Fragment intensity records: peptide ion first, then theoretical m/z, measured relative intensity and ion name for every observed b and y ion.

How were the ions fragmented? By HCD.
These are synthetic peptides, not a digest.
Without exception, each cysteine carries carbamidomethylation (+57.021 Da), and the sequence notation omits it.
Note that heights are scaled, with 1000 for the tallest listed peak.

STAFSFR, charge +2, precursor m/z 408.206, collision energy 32
175.119	170 [y1]
189.087	180 [b2]
260.124	10 [b3]
278.648	10 [y4++]
322.187	70 [y2]
409.219	390 [y3]
556.288	700 [y4]
627.325	1000 [y5]
728.373	50 [y6]

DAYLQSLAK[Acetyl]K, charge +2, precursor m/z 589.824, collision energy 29
147.113	140 [y1]
187.071	220 [b2]
317.218	250 [y2]
350.135	950 [b3]
358.719	50 [y6++]
388.255	330 [y3]
415.261	60 [y7++]
463.219	140 [b4]
496.792	130 [y8++]
501.340	180 [y4]
588.372	860 [y5]
591.277	30 [b5]
678.309	30 [b6]
716.430	1000 [y6]
829.514	800 [y7]
992.578	210 [y8]

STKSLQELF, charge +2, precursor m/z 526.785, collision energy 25
166.086	790 [y1]
189.087	70 [b2]
279.170	200 [y2]
317.182	30 [b3]
323.182	40 [b6++]
387.703	310 [b7++]
404.214	20 [b4]
408.213	30 [y3]
444.245	90 [b8++]
517.298	60 [b5]
536.271	30 [y4]
645.357	140 [b6]
774.399	1000 [b7]
864.483	90 [y7]
887.483	440 [b8]

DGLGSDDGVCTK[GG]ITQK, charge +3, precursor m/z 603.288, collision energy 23
147.113	10 [y1]
173.056	30 [b2]
286.140	80 [b3]
343.161	20 [b4]
376.219	30 [y3]
489.303	20 [y4]
496.763	30 [y7++]
574.808	30 [y9++]
632.322	30 [y10++]
689.835	60 [y11++]
731.441	10 [y5]
733.351	140 [y12++]
761.862	1000 [y13++]
818.404	60 [y14++]
832.489	20 [y6]
992.519	50 [y7]

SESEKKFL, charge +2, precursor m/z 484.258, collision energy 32
132.102	200 [y1]
217.082	1000 [b2]
279.170	220 [y2]
304.114	100 [b3]
345.177	120 [b6++]
376.221	450 [y6++]
407.265	340 [y3]
418.711	170 [b7++]
433.157	60 [b4]
440.742	150 [y7++]
535.360	310 [y4]
561.251	20 [b5]
664.403	100 [y5]
689.346	200 [b6]
751.435	630 [y6]
836.415	130 [b7]
880.477	30 [y7]

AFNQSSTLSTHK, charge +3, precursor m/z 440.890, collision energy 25
147.113	70 [y1]
219.113	350 [b2]
236.629	20 [y4++]
284.172	100 [y2]
293.171	60 [y5++]
333.156	50 [b3]
343.695	50 [y6++]
385.219	90 [y3]
387.211	50 [y7++]
430.727	100 [y8++]
461.214	40 [b4]
472.251	480 [y4]
494.757	170 [y9++]
548.246	50 [b5]
551.778	1000 [y10++]
585.336	240 [y5]
625.312	260 [y11++]
686.383	180 [y6]
736.326	20 [b7]
773.415	250 [y7]
860.447	580 [y8]
988.506	30 [y9]

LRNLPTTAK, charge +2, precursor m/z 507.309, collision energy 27
147.113	667 [y1]
218.150	667 [y2]
517.298	333 [y5]
796.468	667 [b7]
867.505	1000 [b8]

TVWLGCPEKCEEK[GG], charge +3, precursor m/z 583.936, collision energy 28
201.123	400 [b2]
261.156	200 [y1]
387.203	100 [b3]
390.198	50 [y2]
500.287	30 [b4]
517.235	310 [y7++]
597.250	100 [y8++]
625.761	250 [y9++]
679.272	40 [y4]
682.303	230 [y10++]
775.342	1000 [y11++]
807.367	50 [y5]
824.877	30 [y12++]
1033.462	390 [y7]
1193.493	30 [y8]
1250.514	160 [y9]